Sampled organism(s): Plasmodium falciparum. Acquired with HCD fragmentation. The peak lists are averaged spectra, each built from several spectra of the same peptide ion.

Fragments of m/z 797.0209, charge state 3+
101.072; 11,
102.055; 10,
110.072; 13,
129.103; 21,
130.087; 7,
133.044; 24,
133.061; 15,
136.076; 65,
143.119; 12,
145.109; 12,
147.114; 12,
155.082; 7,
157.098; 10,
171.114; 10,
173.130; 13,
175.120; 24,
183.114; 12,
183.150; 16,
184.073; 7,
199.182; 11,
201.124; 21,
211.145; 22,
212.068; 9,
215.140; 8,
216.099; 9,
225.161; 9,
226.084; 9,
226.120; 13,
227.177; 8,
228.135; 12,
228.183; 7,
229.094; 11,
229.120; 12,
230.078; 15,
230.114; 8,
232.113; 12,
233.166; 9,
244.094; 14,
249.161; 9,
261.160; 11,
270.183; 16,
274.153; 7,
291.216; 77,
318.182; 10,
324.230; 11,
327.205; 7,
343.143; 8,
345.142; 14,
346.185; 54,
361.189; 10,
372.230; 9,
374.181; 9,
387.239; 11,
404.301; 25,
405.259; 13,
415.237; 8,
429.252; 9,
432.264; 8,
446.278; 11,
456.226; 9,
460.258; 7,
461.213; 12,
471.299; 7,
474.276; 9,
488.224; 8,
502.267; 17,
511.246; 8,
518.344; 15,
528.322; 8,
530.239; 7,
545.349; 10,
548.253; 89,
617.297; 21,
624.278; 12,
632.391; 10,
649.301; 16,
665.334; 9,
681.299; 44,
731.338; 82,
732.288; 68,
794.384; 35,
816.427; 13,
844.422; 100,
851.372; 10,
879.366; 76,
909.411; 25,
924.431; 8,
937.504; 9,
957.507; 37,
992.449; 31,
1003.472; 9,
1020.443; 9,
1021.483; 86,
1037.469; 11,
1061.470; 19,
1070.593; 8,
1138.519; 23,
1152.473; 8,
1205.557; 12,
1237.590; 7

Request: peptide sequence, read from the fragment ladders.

Charge 3+ and m/z 797.0209 put the neutral mass of the precursor at 2388.041 Da.

Reading from the C-terminal end, the y series starts at water plus a proton (19.018):
y1 175.120: +156.102 = R
y3 346.185: +171.065 = a gap that could be G + N
y4 461.213: +115.028 = D
y5 624.278: +163.065 = Y
y6 681.299: +57.021 = G
y7 794.384: +113.085 = L/I
y8 909.411: +115.027 = D
y9 1037.469: +128.058 = Q
y10 1138.519: +101.050 = T
y11 1237.590: +99.071 = V
Step from the final y ion to the whole peptide (MH+): 1151.46 = an unassigned stretch

Beginning at a proton (1.007), read the b ions from the N-terminus:
b2 374.181: +373.174 = a gap that could be D + N, after taking off the terminal +144.10
b3 488.224: +114.043 = N
b? 879.366: +391.142 = an unassigned stretch
b? 992.449: +113.083 = L/I
b? 1152.473: +160.024 = a gap that could be C + G

These steps get as far as [gap 373.174]N[gap 391.142]L[gap 160.024]VTQDLGYD[gap 171.065]R, leaving the gaps open. Any L could be I.

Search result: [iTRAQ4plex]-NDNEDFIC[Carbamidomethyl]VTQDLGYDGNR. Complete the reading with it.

373.174 = [iTRAQ4plex]-ND (calculated 373.172)
391.142 = EDF (calculated 391.138)
160.024 = C[Carbamidomethyl] (calculated 160.031)
171.065 = GN (calculated 171.064)
Whole peptide: calculated 2388.041 Da, measured 2388.041.

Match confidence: almost certain
Assignments: 175.120 y1 +R | 346.185 y3 +GN | 461.213 y4 +D | 624.278 y5 +Y | 681.299 y6 +G | 794.384 y7 +L | 909.411 y8 +D | 1037.469 y9 +Q | 1138.519 y10 +T | 1237.590 y11 +V | 374.181 b2 +[iTRAQ4plex]-ND | 488.224 b3 +N | 879.366 b6 +EDF | 992.449 b7 +I | 1152.473 b8 +C[Carbamidomethyl] | 1020.443 y9-NH3 | 851.372 a6 | 345.142 int. TQD | 101.072 imm Q | 102.055 imm E | 133.044 imm C(cam) | 136.076 imm Y | 145.109 whole tag